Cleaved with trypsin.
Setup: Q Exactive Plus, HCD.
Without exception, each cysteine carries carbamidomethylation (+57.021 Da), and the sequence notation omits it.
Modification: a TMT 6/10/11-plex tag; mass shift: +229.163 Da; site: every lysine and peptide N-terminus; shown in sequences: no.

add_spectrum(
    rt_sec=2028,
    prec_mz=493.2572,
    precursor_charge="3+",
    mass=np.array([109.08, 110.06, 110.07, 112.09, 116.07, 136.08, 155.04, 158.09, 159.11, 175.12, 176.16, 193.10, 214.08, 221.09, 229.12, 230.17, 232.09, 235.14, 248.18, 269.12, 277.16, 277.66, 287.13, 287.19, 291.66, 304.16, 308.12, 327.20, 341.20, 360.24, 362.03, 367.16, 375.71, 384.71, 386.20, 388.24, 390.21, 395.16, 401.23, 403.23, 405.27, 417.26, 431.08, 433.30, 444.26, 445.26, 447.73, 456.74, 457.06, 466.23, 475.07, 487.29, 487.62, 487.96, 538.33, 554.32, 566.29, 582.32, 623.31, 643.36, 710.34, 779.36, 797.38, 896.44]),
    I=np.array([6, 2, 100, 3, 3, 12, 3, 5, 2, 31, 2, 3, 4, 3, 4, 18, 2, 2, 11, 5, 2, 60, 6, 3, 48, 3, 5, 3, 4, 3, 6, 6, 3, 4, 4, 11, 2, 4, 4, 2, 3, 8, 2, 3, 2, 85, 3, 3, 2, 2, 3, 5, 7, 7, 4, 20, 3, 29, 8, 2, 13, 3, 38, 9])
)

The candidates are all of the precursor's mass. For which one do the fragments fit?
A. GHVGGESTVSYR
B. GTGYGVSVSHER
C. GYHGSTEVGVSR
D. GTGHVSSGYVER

The answer is D. In terms of matched b and y ions, the counts are 2 for A, 5 for B, 2 for C and 16 for D.

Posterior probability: 99%
Annotation: 175.12: y1; 304.16: y2; 403.23: y3; 566.29: y4; 623.31: y5; 710.34: y6; 797.38: y7; 896.44: y8; 287.19: b1; 388.24: b2; 445.26: b3; 582.32: b4; 291.66: b4^2; 341.20: b5^2; 384.71: b6^2; 456.74: b8^2; 158.09: y1-17; 287.13: y2-17; 386.20: y3-17; 779.36: y7-18; 375.71: b6-18^2; 447.73: b8-18^2; 360.24: a2; 417.26: a3; 554.32: a4; 193.10: int. GY-28; 214.08: int. SSG-18; 221.09: int. GY; 229.12: int. VE; 232.09: int. SSG; 308.12: int. SGY; 395.16: int. SSGY; 110.07: Imm-H; 112.09: Imm-R-17; 136.08: Imm-Y; 230.17: intact tag